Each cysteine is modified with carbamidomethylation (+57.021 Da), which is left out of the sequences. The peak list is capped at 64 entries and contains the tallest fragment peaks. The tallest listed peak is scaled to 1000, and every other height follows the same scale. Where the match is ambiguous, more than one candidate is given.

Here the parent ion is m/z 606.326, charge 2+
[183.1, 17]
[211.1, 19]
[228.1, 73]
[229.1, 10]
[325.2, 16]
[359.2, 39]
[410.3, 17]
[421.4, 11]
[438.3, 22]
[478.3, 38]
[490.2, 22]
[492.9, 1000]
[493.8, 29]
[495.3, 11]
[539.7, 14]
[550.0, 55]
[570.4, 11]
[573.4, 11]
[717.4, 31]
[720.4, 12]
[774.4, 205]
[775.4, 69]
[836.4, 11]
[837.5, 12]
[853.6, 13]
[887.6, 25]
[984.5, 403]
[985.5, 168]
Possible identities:
1) INPIGLNMPDK [confident]
Calculated monoisotopic mass: 1210.6380 Da
Backbone bonds with an ion: 7 of 10
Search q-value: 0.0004
Organism: Mesomycoplasma hyopneumoniae
Neutral mass: 1210.637 Da
Order not shown by the fragments: L6-N7, P9-K11
Explained peaks:
211.1	b2-NH3
228.1	b2
325.2	b3
359.2	y3
438.3	b4
478.3	b5-NH3
490.2	y4
492.9	y9++
495.3	b5
550.0	y10++
717.4	y6
774.4	y7
775.4	y7 13C
887.6	y8
984.5	y9
985.5	y9 13C

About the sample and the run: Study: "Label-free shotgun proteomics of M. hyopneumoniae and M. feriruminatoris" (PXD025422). Species in the dataset: Mesomycoplasma hyopneumoniae 232 and Mycoplasma feriruminatoris. Sample details: strain: 232; material: cells; medium: Hayflick medium without glucose with 0.5% sodium pyruvate; time: 48 h growth. Digest: trypsin. Measured on LTQ Orbitrap Velos (CID). Fragment masses are of low resolution, good to about 0.5 m/z.